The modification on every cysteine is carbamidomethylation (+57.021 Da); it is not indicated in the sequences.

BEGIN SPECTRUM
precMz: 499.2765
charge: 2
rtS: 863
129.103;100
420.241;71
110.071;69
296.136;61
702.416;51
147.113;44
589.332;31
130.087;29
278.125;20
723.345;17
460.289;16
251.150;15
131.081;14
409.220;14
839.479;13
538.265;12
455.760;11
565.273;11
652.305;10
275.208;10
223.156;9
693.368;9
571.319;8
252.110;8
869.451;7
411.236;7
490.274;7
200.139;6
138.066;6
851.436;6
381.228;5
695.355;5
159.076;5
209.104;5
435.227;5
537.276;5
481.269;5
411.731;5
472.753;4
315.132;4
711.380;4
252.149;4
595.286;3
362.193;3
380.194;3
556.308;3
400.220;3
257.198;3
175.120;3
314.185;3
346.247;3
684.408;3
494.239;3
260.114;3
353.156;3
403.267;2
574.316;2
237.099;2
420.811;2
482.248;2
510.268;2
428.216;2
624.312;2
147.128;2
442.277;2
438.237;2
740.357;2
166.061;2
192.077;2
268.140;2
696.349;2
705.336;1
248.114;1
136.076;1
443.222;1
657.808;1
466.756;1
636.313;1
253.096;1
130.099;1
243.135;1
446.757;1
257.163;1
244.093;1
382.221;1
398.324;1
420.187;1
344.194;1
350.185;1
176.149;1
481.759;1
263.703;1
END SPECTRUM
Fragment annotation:
y1 +K	147.113
y2 +K	275.208
y3 +A	346.247
y4 +G	403.267
y5 +G	460.289
y6 +E	589.332
y7 +L	702.416
y8 +H	839.479
y8 2+	420.241
y9 2+ +A	455.760
b2 +SA	159.076
b3 +H	296.136
b4 +L	409.220
b5 +E	538.265
b6 +G	595.286
b7 +G	652.305
b8 +A	723.345
b9 +K	851.436
y1-H2O	129.103
y1-NH3	130.087
y2-H2O	257.198
y6-H2O	571.319
y7-H2O	684.408
y8-H2O 2+	411.236
y8-NH3 2+	411.731
y9-H2O 2+	446.757
b3-H2O	278.125
b8-H2O	705.336
a2	131.081
a3	268.140
a4	381.228
a5	510.268
a7	624.312
parent-H2O 2+	490.274
AK internal	200.139
AH internal	209.104
HL-CO internal	223.156
LE internal	243.135
EGG internal	244.093
HL internal	251.150
GAK internal	257.163
GGAK internal	314.185
EGGA internal	315.132
HLE internal	380.194
H immonium	110.071
Proposed sequence: SAHLEGGAKK
Confidence: very strong
Mods: none
Chemical formula: C42H72N14O14
Backbone bonds with an ion: 9 of 9
Measured neutral mass: 996.538 Da
Order not fixed by the main ion series: none

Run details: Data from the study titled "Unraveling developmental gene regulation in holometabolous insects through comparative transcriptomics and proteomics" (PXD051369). The sample derives from Bombyx mori. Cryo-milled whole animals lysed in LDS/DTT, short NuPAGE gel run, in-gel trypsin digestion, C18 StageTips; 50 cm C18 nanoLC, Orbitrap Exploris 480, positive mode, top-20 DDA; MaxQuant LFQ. The sample: material: whole animal; time: pupa, day 3 post-pupation; stage: pupa. Proteolytic enzyme: trypsin. Peptides were fragmented with HCD and the spectra were recorded on Orbitrap Exploris 480.